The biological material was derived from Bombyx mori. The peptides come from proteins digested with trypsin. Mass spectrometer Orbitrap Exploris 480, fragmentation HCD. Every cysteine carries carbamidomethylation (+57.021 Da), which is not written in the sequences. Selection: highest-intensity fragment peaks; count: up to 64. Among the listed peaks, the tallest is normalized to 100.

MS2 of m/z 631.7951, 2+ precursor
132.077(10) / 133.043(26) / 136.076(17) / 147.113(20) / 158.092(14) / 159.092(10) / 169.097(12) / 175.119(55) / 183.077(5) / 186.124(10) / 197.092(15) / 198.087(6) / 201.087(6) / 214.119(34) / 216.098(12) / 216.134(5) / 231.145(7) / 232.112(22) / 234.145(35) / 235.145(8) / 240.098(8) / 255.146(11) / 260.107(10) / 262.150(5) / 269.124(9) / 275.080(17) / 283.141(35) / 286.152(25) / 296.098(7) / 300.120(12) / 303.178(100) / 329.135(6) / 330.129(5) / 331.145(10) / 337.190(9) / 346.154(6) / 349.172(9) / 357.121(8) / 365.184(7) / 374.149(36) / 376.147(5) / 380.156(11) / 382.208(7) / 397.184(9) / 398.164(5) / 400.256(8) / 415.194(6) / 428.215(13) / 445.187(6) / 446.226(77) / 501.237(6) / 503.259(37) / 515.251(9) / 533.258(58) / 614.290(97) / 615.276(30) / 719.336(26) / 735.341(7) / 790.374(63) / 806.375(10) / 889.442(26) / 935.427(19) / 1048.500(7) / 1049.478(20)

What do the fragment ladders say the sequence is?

The 2+ precursor at m/z 631.7951 corresponds to a neutral mass of 1261.576 Da.

Series: y; read from: C-terminus; start: water plus a proton (19.018):
y1 147.113: +128.095 = K
y2 234.145: +87.032 = S
y3 349.172: +115.027 = D
y4 446.226: +97.054 = P
y5 533.258: +87.032 = S
y6 719.336: +186.078 = W
y7 790.374: +71.038 = A
y8 889.442: +99.068 = V
y9 1049.478: +160.036 = C(+57.02)
The last y ion falls 213.10 short of MH+, which corresponds to perhaps G + R, or N + V (order unknown)

b series from the N-terminal end, starting value H+ (1.007):
b2 214.119: +213.112 = perhaps G + R, or N + V (order unknown)
b3 374.149: +160.030 = C(+57.02)

So far the sequence reads [213.112 Da]CVAWSPDSK, with masses in place of the unread parts.

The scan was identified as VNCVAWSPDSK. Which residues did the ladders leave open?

Gap 213.112 -> VN (213.111)
Whole peptide: calculated 1261.576 Da, measured 1261.576.

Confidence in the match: 99%
Peak identities: 147.113 is y1, 234.145 is y2, 349.172 is y3, 446.226 is y4, 533.258 is y5, 719.336 is y6, 790.374 is y7, 889.442 is y8, 1049.478 is y9, 214.119 is b2, 374.149 is b3, 216.134 is y2-H2O, 428.215 is y4-H2O, 515.251 is y5-H2O, 197.092 is b2-NH3, 357.121 is b3-NH3, 186.124 is a2, 346.154 is a3, 300.120 is SPD internal, 331.145 is CVA internal, 445.187 is NCVA internal, 133.043 is C(cam) immonium, 159.092 is W immonium